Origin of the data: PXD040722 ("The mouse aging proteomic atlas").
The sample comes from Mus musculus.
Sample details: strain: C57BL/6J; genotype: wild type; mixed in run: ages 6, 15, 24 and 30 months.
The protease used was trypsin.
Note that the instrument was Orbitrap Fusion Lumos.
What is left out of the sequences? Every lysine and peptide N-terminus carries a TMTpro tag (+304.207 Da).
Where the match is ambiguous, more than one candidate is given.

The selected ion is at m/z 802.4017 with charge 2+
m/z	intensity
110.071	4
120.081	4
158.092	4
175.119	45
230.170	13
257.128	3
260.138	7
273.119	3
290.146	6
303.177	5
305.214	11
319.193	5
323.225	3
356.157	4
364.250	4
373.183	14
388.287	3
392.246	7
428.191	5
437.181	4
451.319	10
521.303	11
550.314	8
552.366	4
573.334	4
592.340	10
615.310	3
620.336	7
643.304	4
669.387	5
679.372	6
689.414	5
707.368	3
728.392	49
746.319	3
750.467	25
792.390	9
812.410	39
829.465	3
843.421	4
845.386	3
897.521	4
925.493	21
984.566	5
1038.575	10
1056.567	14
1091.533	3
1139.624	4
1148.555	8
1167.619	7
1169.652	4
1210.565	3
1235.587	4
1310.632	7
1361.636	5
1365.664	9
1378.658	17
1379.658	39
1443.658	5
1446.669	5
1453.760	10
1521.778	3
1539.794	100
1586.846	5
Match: SGTFDLLEM(+15.99)DR
How sure: very strong
Mods: oxidation on M9
Formula: C62[13C]7H111N15[15N]2O24S
Calculated mass: 1602.7884 Da
Bond coverage: 8 of 10
Residues whose order the peaks leave open: G2-T3, F4-D5
Peak assignments: 728.392 y6-64, 175.119 y1, 812.410 b5, 925.493 b6, 373.183 y3-64, 305.214 whole tag, 1038.575 b7, 792.390 y6, 1148.555 y10-64, 550.314 b3, 392.246 b1, 1167.619 b8, 290.146 y2, 679.372 b4-18, 843.421 y7-64, 158.092 y1-17, 437.181 y3, 120.081 immonium F, 364.250 a1, 1139.624 a8, 1091.533 y9-64, 615.310 y5-64, 273.119 y2-17